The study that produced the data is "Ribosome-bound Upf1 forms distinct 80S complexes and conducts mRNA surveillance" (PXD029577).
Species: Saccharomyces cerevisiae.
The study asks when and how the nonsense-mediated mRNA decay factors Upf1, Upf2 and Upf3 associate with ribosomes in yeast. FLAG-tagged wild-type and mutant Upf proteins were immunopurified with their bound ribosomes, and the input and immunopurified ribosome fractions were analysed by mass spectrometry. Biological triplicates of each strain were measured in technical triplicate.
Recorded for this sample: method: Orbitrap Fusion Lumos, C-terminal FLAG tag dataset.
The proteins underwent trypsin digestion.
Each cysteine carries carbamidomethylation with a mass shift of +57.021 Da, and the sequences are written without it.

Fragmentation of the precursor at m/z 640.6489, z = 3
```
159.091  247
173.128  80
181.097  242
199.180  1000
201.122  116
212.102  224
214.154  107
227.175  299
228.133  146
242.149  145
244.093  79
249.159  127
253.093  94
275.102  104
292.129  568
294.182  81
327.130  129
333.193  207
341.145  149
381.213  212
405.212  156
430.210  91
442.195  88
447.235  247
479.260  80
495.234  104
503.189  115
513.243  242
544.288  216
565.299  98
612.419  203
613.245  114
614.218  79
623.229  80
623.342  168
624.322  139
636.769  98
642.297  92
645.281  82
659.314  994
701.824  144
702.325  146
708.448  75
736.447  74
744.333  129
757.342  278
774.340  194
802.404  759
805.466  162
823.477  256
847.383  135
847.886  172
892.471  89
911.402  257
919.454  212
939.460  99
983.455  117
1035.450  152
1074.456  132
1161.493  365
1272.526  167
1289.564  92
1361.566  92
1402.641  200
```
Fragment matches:
333.193,y2+ +WK
447.235,y3+ +N
659.314,y5+ +PD
774.340,y6+ +D
911.402,y7+ +H
1074.456,y8+ +Y
1161.493,y9+ +S
1289.564,y10+ +Q
645.281,y10++
1402.641,y11+ +L
701.824,y11++
847.383,y13++ +YQ
227.175,b2+ +LL
430.210,y3-NH3+
1272.526,y10-NH3+
636.769,y10-NH3++
757.342,y12-NH3++
199.180,a2+
214.154,QL-CO internal
242.149,QL internal
253.093,HD internal
292.129,YQ internal
327.130,PDN internal
405.212,LYQ internal
503.189,SYHD internal
159.091,imm(W)
702.325,y11++ isotope
847.886,y13++ isotope
Interpretation: LLYQLQSYHDPDNWK
Certainty: 99%
PTMs: none; Calculated mass: 1918.9214 Da; Share of listed intensity explained: 56%; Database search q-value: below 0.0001; Taxon: Saccharomyces cerevisiae